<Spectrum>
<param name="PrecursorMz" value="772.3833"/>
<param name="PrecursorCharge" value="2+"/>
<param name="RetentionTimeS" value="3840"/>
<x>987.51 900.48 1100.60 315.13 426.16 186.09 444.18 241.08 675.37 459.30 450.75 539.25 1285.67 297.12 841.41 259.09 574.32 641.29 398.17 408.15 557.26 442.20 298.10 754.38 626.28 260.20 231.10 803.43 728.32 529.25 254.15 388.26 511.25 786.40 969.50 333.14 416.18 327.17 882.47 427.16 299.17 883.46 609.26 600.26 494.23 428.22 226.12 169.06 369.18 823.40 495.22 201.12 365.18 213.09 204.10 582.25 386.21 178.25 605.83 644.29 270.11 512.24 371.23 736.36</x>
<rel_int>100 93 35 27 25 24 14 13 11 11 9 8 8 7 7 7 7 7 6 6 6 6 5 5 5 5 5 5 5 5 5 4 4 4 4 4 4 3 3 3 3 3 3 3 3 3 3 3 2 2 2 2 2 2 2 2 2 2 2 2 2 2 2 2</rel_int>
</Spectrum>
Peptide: EEGQISPQTDAQLK [0.99]
PTMs: none; Calculated mass: 1542.7526 Da; Precursor error: -0.3 ppm; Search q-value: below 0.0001; Protein match: ATP synthase subunit alpha, mitochondrial (atp-1, Q9XXK1); Taxon: Caenorhabditis elegans
Fragment matches: 987.51 is y(9) | 900.48 is y(8) | 1100.60 is y(10) | 315.13 is internal EGQ | 426.16 is b(4)-H2O | 186.09 is internal GQ | 444.18 is b(4) | 241.08 is b(2)-H2O | 675.37 is y(6) | 459.30 is y(4) | 450.75 is y(8)^2 | 539.25 is b(5)-H2O | 1285.67 is y(12) | 297.12 is internal EGQ-H2O | 259.09 is b(2) | 574.32 is y(5) | 641.29 is internal PQTDAQ | 557.26 is b(5) | 442.20 is internal PQTD | 298.10 is b(3)-H2O | 626.28 is b(6)-H2O | 260.20 is y(2) | 231.10 is a(2) | 803.43 is y(7) | 388.26 is y(3) | 786.40 is y(7)-NH3 | 969.50 is y(9)-H2O | 416.18 is a(4) | 327.17 is internal PQT | 882.47 is y(8)-H2O | 299.17 is internal GQI | 883.46 is y(8)-NH3 | 428.22 is internal EGQI | 226.12 is internal PQ | 201.12 is internal IS | 386.21 is internal GQIS | 605.83 is y(11)-H2O^2 | 644.29 is b(6) | 371.23 is y(3)-NH3

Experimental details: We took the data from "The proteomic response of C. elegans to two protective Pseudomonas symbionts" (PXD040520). The sample was sourced from Caenorhabditis elegans. Sample conditions: material: whole body; genotype: wild type; treatment: Pseudomonas lurida MYb11; time: 12 h post L4 (young adult); medium: peptone-free medium plates. The proteins underwent trypsin digestion. Measured on Orbitrap Fusion Lumos (HCD).